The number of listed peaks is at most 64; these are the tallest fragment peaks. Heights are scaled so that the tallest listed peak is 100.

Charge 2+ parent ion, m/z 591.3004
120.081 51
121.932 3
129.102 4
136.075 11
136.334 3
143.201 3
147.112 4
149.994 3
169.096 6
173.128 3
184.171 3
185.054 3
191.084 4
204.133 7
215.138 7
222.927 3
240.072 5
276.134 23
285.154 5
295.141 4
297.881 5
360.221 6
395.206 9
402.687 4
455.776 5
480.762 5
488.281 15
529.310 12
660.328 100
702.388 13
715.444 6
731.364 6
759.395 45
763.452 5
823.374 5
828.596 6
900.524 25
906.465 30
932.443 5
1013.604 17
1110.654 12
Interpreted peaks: y1 +K (147.112); y2 +G (204.133); y4 +GV (360.221); y6 +GA (488.281); y8 +GD (660.328); y9 +V (759.395); y10 +F (906.465); b3 +AGF (276.134); y1-H2O (129.102); int(GAGV) (285.154); int(FF) (295.141); Imm-F (120.081)
Proposed peptide: AGFFVGDGAGVGK 0.99
Modified residues: none; Formula: C54H80N14O16; Share of listed intensity explained: 60%; Bonds covered: 7 of 12; Observed mass: 1180.586 Da; Residues the ladder does not order: A1-F3, G6-D7, G8-A9, G10-V11

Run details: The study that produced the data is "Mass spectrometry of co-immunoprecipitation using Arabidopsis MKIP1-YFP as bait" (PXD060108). Organism(s): Arabidopsis thaliana. The sample: strain: Col-0; extract: anti-YFP co-immunoprecipitate. The proteins underwent trypsin digestion. Acquired on Q Exactive. The software merged each recognised isotope cluster into one peak at charge 1.